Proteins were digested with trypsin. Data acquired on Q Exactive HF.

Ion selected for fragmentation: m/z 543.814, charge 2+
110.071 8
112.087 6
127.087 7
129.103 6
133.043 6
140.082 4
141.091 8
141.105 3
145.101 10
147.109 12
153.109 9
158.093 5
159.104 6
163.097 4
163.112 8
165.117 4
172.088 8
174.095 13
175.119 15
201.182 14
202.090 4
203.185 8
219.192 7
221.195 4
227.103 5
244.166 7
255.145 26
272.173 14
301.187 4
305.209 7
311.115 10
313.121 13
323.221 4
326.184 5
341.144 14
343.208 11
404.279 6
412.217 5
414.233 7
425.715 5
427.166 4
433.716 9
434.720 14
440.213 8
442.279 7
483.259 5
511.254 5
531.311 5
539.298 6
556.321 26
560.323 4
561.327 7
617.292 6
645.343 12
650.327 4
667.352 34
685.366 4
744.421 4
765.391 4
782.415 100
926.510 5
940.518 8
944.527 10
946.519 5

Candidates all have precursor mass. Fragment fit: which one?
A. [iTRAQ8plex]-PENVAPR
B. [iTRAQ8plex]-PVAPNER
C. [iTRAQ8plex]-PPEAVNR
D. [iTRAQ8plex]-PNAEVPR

A fits best. Matched b and y ions stand at 9 for A, 2 for B, 2 for C and 3 for D.

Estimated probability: 0.99
Labelled peaks: 112.087 immonium R-NH3, 158.093 y1-NH3+, 175.119 y1+, 255.145 y2-NH3+, 272.173 y2+, 326.184 y3-NH3+, 343.208 y3+, 442.279 y4+, 531.311 b2+, 539.298 y5-NH3+, 556.321 y5+, 645.343 b3+, 667.352 y6-H2O+, 685.366 y6+, 744.421 b4+